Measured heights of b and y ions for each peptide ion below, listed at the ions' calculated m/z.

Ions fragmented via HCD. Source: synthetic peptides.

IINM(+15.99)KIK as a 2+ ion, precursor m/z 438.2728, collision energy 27
147.113;11 = y1
227.175;26 = b2
260.197;3 = y2
308.678;3 = b5(2+)
325.189;6 = y5(2+)
341.218;3 = b3
381.731;25 = y6(2+)
388.292;4 = y3
488.254;2 = b4
535.327;6 = y4
616.349;11 = b5
649.370;100 = y5
729.433;6 = b6
762.454;29 = y6

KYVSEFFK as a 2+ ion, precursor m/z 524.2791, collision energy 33
147.113;28 = y1
292.166;9 = b2
294.181;37 = y2
391.234;7 = b3
441.250;29 = y3
570.292;8 = y4
607.309;8 = b5
657.324;51 = y5
756.393;93 = y6
901.445;9 = b7
919.456;100 = y7

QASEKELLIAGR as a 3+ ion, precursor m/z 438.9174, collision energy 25
175.119;7 = y1
200.103;4 = b2
208.634;11 = y4(2+)
232.140;12 = y2
265.176;4 = y5(2+)
303.178;77 = y3
393.703;2 = b7(2+)
416.262;100 = y4
450.245;2 = b8(2+)
450.287;5 = y8(2+)
514.809;1 = y9(2+)
529.346;40 = y5
558.325;20 = y10(2+)
593.843;12 = y11(2+)
642.430;13 = y6
673.315;2 = b6
771.472;6 = y7
786.399;4 = b7
899.483;4 = b8

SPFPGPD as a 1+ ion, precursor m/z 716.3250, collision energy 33
185.092;9 = b2
231.098;48 = y2
288.119;25 = y3
332.160;7 = b3
385.172;100 = y4
429.213;3 = b4
486.235;5 = b5
532.240;13 = y5
629.293;2 = y6

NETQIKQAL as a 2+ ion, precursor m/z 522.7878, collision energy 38
132.102;70 = y1
203.139;30 = y2
244.093;100 = b2
331.198;19 = y3
345.140;21 = b3
459.293;73 = y4
473.199;16 = b4
572.377;22 = y5
586.283;10 = b5
700.435;5 = y6
714.378;1 = b6
801.483;8 = y7
842.437;8 = b7
913.474;2 = b8

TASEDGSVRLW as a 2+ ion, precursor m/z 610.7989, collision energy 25
173.092;88 = b2
205.097;23 = y1
260.124;22 = b3
318.181;17 = y2
389.167;10 = b4
416.719;1 = y7(2+)
452.212;8 = b9(2+)
474.282;28 = y3
481.241;3 = y8(2+)
504.194;16 = b5
508.754;8 = b10(2+)
524.757;44 = y9(2+)
560.275;8 = y10(2+)
561.215;2 = b6
573.351;19 = y4
648.247;2 = b7
660.383;16 = y5
717.404;61 = y6
747.316;1 = b8
832.431;84 = y7
903.417;13 = b9
961.474;30 = y8
1016.501;16 = b10
1048.506;100 = y9
1119.543;4 = y10

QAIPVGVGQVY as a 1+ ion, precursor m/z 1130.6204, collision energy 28
200.103;3 = b2
281.150;2 = y2
313.187;12 = b3
410.240;6 = b4
466.230;1 = y4
509.308;4 = b5
565.298;2 = y5
566.330;3 = b6
622.320;12 = y6
665.398;12 = b7
721.388;2 = y7
722.420;4 = b8
818.441;100 = y8
850.478;7 = b9
931.525;12 = y9
949.547;9 = b10

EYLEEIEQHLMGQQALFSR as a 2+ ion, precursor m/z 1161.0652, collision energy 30
175.119;18 = y1
262.151;26 = y2
293.113;36 = b2
406.197;16 = b3
409.219;31 = y3
522.303;20 = y4
535.240;24 = b4
593.341;22 = y5
644.335;11 = y11(2+)
664.282;37 = b5
708.364;4 = y12(2+)
721.399;23 = y6
777.367;22 = b6
829.428;18 = y14(2+)
849.458;10 = y7
893.949;10 = y15(2+)
906.479;85 = y8
958.470;10 = y16(2+)
1015.012;10 = y17(2+)
1034.468;8 = b8
1037.520;100 = y9
1150.604;78 = y10
1171.527;22 = b9
1284.611;22 = b10
1287.663;76 = y11
1415.721;36 = y12
1544.764;33 = y13
1657.848;4 = y14
1786.891;4 = y15

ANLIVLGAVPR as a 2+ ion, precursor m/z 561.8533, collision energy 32
175.119;3 = y1
186.087;60 = b2
272.172;15 = y2
299.171;64 = b3
371.240;7 = y3
412.255;18 = b4
442.277;9 = y4
499.299;71 = y5
511.324;9 = b5
612.383;64 = y6
624.408;2 = b6
711.451;100 = y7
824.535;42 = y8
937.619;11 = y9

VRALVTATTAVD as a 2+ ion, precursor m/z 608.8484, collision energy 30
134.045;18 = y1
233.113;41 = y2
304.150;6 = y3
406.753;10 = b8(2+)
457.277;6 = b9(2+)
539.366;12 = b5
640.414;12 = b6
711.451;16 = b7
812.499;16 = b8
913.547;16 = b9
984.584;100 = b10

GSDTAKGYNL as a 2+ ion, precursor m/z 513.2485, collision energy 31
132.102;100 = y1
145.061;75 = b2
246.145;49 = y2
260.088;25 = b3
361.135;36 = b4
409.208;3 = y3
432.173;29 = b5
447.701;5 = b9(2+)
466.230;5 = y4
560.267;11 = b6
594.325;49 = y5
617.289;17 = b7
665.362;75 = y6
766.409;59 = y7
780.352;60 = b8
881.436;59 = y8
894.395;63 = b9

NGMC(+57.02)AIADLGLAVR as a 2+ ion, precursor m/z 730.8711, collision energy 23
172.072;11 = b2
175.119;14 = y1
274.187;7 = y2
303.112;36 = b3
345.224;17 = y3
458.309;9 = y4
463.143;17 = b4
515.330;30 = y5
534.180;22 = b5
579.819;13 = y11(2+)
628.414;15 = y6
645.339;11 = y12(2+)
647.264;25 = b6
718.301;8 = b7
743.441;32 = y7
814.478;100 = y8
833.328;8 = b8
927.562;43 = y9
946.412;9 = b9
998.599;39 = y10
1003.434;5 = b10
1116.518;5 = b11
1158.630;54 = y11
1286.623;3 = b13
1289.670;5 = y12

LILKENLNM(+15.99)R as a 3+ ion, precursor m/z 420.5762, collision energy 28
175.119;3 = y1
227.175;15 = b2
322.154;3 = y2
436.197;14 = y3
460.735;47 = y7(2+)
517.277;100 = y8(2+)
549.281;5 = y4
573.819;28 = y9(2+)
663.324;14 = y5
711.440;3 = b6
792.367;48 = y6
920.462;8 = y7